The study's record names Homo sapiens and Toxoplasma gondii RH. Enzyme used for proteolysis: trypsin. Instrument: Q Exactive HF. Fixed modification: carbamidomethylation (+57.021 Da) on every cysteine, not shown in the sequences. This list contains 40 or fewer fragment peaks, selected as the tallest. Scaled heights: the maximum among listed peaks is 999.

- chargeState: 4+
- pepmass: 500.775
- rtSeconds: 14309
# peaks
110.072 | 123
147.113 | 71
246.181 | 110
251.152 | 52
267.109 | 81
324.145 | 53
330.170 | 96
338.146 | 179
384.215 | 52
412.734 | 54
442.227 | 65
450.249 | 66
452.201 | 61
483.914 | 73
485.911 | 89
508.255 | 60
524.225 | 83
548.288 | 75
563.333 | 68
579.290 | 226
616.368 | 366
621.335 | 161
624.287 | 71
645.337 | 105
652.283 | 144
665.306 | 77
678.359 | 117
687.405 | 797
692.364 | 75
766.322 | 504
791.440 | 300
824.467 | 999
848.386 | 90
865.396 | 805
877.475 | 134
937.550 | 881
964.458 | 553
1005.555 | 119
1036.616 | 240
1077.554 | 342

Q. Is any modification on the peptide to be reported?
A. No modification to report.

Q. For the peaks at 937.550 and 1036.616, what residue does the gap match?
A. The two peaks differ by 99.066; this matches valine (V), residue mass 99.068.

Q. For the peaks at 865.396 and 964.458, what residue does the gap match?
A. With a residue mass of 99.068, valine (V) matches the gap of 99.062.

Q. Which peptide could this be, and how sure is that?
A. VAEHWQNVVLHALQEVK (99%)

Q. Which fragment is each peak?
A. y7 824.47, y8 937.55, b7 865.40, y6 687.41, b8 964.46, y5 616.37, y9 1036.62, int. AEH 338.15, H immonium 110.07, y2 246.18, int. AEHW 524.23, int. EH 267.11, y1 147.11, int. HALQ 450.25, int. ALQE 442.23, y7^2 412.73, int. HW 324.15, int. LH 251.15

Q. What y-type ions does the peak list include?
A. y1, y2, y5, y6, y7, y8 and y9.

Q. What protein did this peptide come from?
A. Megakaryocyte stimulating factor, putative (BN1205_048125, A0A0F7V1J1, Toxoplasma gondii), residues 232 to 248 (other genes whose proteins hold it: 1).